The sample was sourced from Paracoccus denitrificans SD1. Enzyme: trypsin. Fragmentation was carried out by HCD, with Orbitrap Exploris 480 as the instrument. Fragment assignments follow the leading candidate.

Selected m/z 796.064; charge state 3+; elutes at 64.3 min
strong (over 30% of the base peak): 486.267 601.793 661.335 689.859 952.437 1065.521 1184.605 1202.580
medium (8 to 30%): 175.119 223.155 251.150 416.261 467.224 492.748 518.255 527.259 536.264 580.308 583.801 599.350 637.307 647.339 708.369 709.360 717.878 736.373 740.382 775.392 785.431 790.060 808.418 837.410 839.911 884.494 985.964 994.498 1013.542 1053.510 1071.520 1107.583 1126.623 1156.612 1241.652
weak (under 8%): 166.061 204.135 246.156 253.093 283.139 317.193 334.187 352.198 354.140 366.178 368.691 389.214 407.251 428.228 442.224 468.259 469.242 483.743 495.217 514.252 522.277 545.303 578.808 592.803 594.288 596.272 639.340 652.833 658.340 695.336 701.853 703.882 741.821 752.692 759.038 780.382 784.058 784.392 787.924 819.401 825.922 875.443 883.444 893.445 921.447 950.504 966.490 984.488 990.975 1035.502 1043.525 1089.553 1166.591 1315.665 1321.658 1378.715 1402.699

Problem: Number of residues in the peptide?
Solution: The peptide is 20 residues long.

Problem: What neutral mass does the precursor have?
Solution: In daltons, 2385.170, from (m/z − 1.00728) × 3.

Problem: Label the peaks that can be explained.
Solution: y1 175.119 | y2 246.156 | y3 317.193 | y4 416.261 | y5 545.303 | y6 708.369 | y7 837.410 | y8 952.437 | y9 1065.521 | y10 1202.580 | y10++ 601.793 | y11 1315.665 | y11++ 658.340 | y12 1402.699 | y12++ 701.853 | y15++ 875.443 | b2 251.150 | b3 407.251 | b4 522.277 | b5 637.307 | b6 736.373 | b6++ 368.691 | b7 883.444 | b7++ 442.224 | b8 984.488 | b8++ 492.748 | b9 1071.520 | b9++ 536.264 | b10 1184.605 | b10++ 592.803 | b11 1321.658 | b11++ 661.335 | b12++ 717.878 | b13++ 775.392 | b14++ 839.911 | b15++ 921.447 | b16++ 985.964 | b17++ 1035.502 | y7-H2O 819.401 | b8-H2O++ 483.743 | b9-H2O 1053.510 | b9-H2O++ 527.259 | b10-H2O 1166.591 | b10-H2O++ 583.801 | b12-NH3++ 709.360 | a2 223.155 | a9 1043.525 | a10 1156.612 | precursor-H2O+++ 790.060 | internal HID 366.178 | internal HIDE 495.217

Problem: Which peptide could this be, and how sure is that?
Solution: IHRDDVFTSIHIDEYEVAAR [0.99]